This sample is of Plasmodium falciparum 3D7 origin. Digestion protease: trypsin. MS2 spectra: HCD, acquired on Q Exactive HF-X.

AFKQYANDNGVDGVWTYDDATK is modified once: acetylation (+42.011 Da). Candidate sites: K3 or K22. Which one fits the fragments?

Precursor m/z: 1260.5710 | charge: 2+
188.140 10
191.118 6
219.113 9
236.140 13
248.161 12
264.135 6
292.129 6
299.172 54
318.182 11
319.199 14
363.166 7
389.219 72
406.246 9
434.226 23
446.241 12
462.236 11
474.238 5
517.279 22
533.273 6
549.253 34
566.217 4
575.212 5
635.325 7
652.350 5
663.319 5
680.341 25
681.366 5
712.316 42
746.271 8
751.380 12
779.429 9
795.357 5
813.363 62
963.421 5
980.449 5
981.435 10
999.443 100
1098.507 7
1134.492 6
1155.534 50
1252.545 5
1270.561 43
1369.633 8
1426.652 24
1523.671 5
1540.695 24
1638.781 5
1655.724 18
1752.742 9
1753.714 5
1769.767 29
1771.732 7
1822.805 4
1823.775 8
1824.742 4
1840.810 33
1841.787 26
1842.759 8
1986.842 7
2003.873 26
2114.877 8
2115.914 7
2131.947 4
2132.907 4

The modification is assigned to K3: AFK(ac)QYANDNGVDGVWTYDDATK. b3 at 389.219, y7 at 813.363 and y8 at 999.443 can be explained by K3 but not by K22.

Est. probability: 0.90
Assigned peaks: 191.118 (a2), 219.113 (b2), 248.161 (y2), 264.135 (internal QY-28), 292.129 (internal QY), 299.172 (internal K(ac)Q), 318.182 (internal FK(ac)), 319.199 (y3), 363.166 (internal QYA), 389.219 (b3), 434.226 (y4), 446.241 (internal FK(ac)Q), 462.236 (internal K(ac)QY), 517.279 (b4), 533.273 (internal K(ac)QYA), 549.253 (y5), 652.350 (a5), 663.319 (b5-17), 680.341 (b5), 712.316 (y6), 751.380 (b6), 795.357 (y7-18), 813.363 (y7), 963.421 (b8-17), 980.449 (b8), 981.435 (y8-18), 999.443 (y8), 1098.507 (y9), 1134.492 (b10-17), 1155.534 (y10), 1252.545 (y11-18), 1270.561 (y11), 1369.633 (y12), 1426.652 (y13), 1523.671 (y14-17), 1540.695 (y14), 1655.724 (y15), 1752.742 (y16-17), 1769.767 (y16), 1822.805 (y17-18), 1823.775 (y17-17), 1840.810 (y17), 1986.842 (y18-17), 2003.873 (y18)